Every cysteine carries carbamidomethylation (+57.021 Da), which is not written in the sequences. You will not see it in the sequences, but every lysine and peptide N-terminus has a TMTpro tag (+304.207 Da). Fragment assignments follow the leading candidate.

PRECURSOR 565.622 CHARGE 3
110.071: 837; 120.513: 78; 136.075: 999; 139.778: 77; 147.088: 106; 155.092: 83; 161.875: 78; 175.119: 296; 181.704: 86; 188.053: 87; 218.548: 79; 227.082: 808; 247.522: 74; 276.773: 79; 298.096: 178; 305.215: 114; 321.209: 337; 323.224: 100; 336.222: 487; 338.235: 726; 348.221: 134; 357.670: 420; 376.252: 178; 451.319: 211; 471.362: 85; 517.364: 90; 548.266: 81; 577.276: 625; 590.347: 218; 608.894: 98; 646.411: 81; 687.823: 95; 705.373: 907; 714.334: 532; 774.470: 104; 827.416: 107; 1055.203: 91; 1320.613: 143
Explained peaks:
- 175.119: y1 +R
- 577.276: y4 +CLE
- 714.334: y5 +H
- 357.670: y5^2
- 827.416: y6 +L
- 376.252: b1 +A
- 590.347: b3 +VD
- 705.373: b4 +D
- 298.096: int HC
- 110.071: imm H
- 136.075: imm Y
- 305.215: intact tag
Matches: {"AVDDYLHCLER": "99%"}
Explained intensity: 55% | Bonds covered: 7 of 10 | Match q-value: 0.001 | Neutral mass: 1693.844 Da | Order not fixed by the main ion series: V2-D3, C8-E10

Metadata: The digest was prepared with trypsin. The spectra were recorded on Orbitrap Exploris 480. Multiply charged fragments may be listed at their singly charged m/z, since the data were charge-deconvoluted.